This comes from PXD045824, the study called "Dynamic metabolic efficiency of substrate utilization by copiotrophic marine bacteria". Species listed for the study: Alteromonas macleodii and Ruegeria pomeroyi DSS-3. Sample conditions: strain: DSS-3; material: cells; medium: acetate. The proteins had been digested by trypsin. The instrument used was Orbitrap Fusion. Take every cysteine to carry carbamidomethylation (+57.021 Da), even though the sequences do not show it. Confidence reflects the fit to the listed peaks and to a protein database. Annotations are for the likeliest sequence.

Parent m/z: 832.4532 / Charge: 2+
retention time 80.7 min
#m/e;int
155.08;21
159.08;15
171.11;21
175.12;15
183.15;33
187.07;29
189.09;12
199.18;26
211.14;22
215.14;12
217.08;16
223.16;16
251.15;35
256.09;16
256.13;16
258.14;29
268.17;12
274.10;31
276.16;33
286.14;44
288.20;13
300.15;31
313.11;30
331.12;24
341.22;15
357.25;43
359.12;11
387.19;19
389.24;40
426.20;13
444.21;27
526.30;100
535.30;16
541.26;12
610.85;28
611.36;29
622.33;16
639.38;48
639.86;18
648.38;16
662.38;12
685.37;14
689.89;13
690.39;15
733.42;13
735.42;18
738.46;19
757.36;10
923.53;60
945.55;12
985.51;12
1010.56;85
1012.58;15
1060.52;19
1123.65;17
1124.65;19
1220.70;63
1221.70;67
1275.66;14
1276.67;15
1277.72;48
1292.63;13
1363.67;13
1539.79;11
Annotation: 276.16: y2, 389.24: y3, 526.30: y4, 639.38: y5, 738.46: y6, 923.53: y8, 1010.56: y9, 1123.65: y10, 1220.70: y11, 610.85: y11(2+), 1277.72: y12, 689.89: y13(2+), 171.11: b2, 286.14: b3, 387.19: b4, 444.21: b5, 541.26: b6, 1275.66: b13, 426.20: b5-H2O, 258.14: a3, 155.08: int(GP), 159.08: int(TG), 183.15: int(PL-CO), 189.09: int(DT-CO), 211.14: int(PL), 217.08: int(DT), 223.16: int(IH-CO), 251.15: int(IH), 256.09: int(GDT-H2O), 256.13: int(TGP), 268.17: int(GPL), 274.10: int(GDT), 331.12: int(GDTG), 341.22: int(QVI), 611.36: y11(2+)+i, 690.39: y13(2+)+i, 1124.65: y10+i, 1221.70: y11+i, 1276.67: b13+i
Plausible peptides:
  IGDTGPLSGQVIHIEK: 0.99
Precursor error: -1.3 ppm | Bonds covered: 12 of 15 | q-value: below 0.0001 | Protein's organism: Ruegeria pomeroyi | Precursor neutral mass: 1662.892 Da